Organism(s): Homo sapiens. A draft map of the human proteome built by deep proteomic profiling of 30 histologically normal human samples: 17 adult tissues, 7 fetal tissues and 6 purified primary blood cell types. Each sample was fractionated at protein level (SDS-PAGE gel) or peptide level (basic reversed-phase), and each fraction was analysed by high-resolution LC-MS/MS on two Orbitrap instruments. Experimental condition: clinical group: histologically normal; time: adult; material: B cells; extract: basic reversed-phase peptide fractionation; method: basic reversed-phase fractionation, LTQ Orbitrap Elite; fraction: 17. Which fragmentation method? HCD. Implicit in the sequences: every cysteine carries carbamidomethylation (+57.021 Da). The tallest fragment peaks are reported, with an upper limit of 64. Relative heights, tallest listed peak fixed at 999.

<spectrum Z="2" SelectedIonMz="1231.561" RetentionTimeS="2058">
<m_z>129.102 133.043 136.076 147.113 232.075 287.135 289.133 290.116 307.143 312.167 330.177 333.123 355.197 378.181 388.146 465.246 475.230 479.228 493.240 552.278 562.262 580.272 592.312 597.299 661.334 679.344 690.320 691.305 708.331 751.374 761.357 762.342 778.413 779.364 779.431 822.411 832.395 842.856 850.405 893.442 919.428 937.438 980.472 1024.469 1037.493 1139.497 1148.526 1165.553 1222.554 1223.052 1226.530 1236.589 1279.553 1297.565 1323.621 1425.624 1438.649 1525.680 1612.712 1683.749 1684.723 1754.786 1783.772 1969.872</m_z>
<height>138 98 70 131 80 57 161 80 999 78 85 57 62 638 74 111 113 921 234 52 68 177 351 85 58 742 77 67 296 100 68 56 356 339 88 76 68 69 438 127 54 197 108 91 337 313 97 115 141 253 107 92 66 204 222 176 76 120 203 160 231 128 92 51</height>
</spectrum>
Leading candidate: KGGSYSQAASSDSAQGSDVSLTACK
How sure: 99%
Runners-up: n/a
Modified residues: only the fixed ones | Molecular formula: C98H160N30O42S | Matched intensity: 96% | Backbone bonds with an ion: 21 of 24 | Precursor neutral mass: 2461.107 Da
Assignments:
ion	m/z
y1	147.11
y2	307.14
y3	378.18
y4	479.23
y5	592.31
y6	679.34
y7	778.41
y8	893.44
y9	980.47
y10	1037.49
y11	1165.55
y12	1236.59
y13	1323.62
y14	1438.65
y15	1525.68
y16	1612.71
y17	1683.75
y18	1754.79
y20	1969.87
b4	330.18
b5	493.24
b6	580.27
b7	708.33
b8	779.36
b9	850.41
b10	937.44
b11	1024.47
b12	1139.50
b13	1226.53
b14	1297.57
b15	1425.62
b18^2+	842.86
b19	1783.77
y1-18	129.10
y2-18	289.13
y2-17	290.12
y6-18	661.33
y11-17	1148.53
b4-18	312.17
b5-18	475.23
b6-18	562.26
b7-18	690.32
b7-17	691.31
b8-18	761.36
b8-17	762.34
b9-18	832.40
b10-18	919.43
b14-18	1279.55
a5	465.25
a6	552.28
a8	751.37
a9	822.41
prec-18^2+	1222.55
prec-17^2+	1223.05
int AC	232.08
int SQA	287.14
int TAC	333.12
int QGSD	388.15
imm C(cam)	133.04
imm Y	136.08